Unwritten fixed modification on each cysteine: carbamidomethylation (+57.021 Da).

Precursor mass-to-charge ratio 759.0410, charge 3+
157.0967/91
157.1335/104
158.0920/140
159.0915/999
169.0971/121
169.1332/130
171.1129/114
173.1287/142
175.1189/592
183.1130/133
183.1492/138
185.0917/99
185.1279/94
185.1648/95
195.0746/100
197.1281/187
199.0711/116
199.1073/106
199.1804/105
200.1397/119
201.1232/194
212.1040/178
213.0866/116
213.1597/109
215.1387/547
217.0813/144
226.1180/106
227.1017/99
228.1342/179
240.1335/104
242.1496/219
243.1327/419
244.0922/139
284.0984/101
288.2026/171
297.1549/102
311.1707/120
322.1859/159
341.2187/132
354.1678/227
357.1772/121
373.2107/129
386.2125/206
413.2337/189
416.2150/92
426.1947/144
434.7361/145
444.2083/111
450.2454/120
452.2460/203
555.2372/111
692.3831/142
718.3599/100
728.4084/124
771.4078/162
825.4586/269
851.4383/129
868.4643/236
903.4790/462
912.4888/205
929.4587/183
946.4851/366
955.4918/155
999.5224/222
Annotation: nothing assigned
Candidate: no confident match
Precursor neutral mass: 2274.101 Da

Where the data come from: Digested with trypsin. Fragmentation by HCD.